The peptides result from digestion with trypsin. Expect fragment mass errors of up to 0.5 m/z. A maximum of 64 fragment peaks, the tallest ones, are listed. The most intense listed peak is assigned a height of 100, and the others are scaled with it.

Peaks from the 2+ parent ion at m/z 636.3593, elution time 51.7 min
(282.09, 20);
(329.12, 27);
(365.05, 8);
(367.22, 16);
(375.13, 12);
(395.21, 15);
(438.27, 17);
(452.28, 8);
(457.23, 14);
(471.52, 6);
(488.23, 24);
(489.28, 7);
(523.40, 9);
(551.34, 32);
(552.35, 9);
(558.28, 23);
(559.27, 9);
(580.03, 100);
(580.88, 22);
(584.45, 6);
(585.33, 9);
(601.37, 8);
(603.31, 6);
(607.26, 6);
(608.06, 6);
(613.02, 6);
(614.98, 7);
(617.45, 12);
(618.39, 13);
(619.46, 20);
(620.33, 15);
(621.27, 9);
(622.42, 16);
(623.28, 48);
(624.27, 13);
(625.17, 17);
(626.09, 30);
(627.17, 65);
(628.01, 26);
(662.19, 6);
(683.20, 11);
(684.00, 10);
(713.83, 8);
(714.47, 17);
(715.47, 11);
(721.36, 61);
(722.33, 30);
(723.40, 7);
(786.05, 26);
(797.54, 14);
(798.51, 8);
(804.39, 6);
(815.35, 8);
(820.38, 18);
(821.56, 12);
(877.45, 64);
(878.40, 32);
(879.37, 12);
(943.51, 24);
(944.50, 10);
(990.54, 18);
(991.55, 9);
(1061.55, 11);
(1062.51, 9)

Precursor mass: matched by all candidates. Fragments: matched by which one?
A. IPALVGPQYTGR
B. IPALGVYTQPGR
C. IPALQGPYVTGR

Candidate B.

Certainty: 99%
Matched peaks:
282.09,b3
329.12,y3
367.22,a4
395.21,b4
452.28,b5
457.23,y4
551.34,b6
552.35,b6 isotope
558.28,y5
559.27,y5 isotope
580.03,y11++
627.17,p-H2O++
714.47,b7
721.36,y6
722.33,y6 isotope
797.54,b8-H2O
798.51,b8-H2O isotope
815.35,b8
820.38,y7
877.45,y8
878.40,y8 isotope
943.51,b9
944.50,b9 isotope
990.54,y9
991.55,y9 isotope
1061.55,y10
1062.51,y10 isotope